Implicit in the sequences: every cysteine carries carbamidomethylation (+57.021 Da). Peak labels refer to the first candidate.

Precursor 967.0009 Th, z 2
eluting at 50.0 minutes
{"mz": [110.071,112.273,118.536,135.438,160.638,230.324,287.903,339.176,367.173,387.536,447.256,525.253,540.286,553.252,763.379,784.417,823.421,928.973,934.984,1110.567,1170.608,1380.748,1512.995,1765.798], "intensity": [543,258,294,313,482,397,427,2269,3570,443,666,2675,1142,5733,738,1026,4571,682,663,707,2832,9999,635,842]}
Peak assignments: 110.07 -> immonium H | 339.18 -> a(4) | 367.17 -> b(4) | 525.25 -> a(5) | 540.29 -> y(5) | 553.25 -> b(5) | 763.38 -> b(7) | 823.42 -> y(7) | 1110.57 -> b(10) | 1170.61 -> y(10) | 1380.75 -> y(12)
Best hit: SAAHWPLPHIPWPGPNR
Chance of being right: 90%
Other possibilities: nothing close
Modifications: none
Calculated mass: 1931.9907 Da
Protein match: Putative nucleotidyltransferase MAB21L1 (MAB21L1, Q13394)
Precursor neutral mass: 1931.987 Da
Residues the ladder does not order: S1-H4, P6-L7, P8-I10, P11-W12, P13-R17

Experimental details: organism=Homo sapiens. Digestion: trypsin. The technique used to fragment the peptides was HCD.